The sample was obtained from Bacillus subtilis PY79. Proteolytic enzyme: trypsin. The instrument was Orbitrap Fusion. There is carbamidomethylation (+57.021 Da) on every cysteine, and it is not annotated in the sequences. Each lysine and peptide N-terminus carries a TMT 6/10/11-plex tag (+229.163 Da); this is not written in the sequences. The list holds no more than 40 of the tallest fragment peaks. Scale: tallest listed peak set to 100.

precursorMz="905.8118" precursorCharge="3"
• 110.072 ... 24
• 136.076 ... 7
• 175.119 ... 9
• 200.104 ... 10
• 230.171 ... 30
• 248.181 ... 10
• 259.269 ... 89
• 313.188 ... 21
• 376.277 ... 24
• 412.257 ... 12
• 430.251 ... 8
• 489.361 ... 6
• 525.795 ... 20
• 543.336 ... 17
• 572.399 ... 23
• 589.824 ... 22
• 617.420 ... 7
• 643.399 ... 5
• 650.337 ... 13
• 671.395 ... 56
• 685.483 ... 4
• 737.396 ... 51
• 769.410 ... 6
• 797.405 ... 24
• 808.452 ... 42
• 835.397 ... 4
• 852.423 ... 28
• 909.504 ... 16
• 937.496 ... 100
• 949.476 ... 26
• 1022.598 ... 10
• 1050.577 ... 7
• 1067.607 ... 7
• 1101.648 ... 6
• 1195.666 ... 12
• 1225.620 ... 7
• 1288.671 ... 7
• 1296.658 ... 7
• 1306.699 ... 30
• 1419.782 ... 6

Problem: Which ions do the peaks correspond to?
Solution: 110.072 = Imm-H, 136.076 = Imm-Y, 175.119 = y1, 230.171 = tag ion, 313.188 = internal ALQ, 430.251 = b2, 525.795 = b7^2, 543.336 = b3, 589.824 = b8^2, 643.399 = a4, 671.395 = b4, 737.396 = y7, 769.410 = y14^2, 808.452 = b5, 835.397 = y8-NH3, 852.423 = y8, 909.504 = a6, 937.496 = b6, 949.476 = y9, 1050.577 = b7, 1225.620 = y11, 1296.658 = y12, 1306.699 = b9, 1419.782 = b10

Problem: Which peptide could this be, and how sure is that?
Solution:
1. EALQHEIQQLALYPDGYSAALR - 99%

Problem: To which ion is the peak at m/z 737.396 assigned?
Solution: That peak, m/z 737.396, is y7: the last 7 residues (GYSAALR), charge 1+.

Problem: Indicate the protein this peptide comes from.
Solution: Histidinol-phosphate aminotransferase (hisC, A3F3G3), residues 49 to 70.

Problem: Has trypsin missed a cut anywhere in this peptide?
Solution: Missed sites: 0.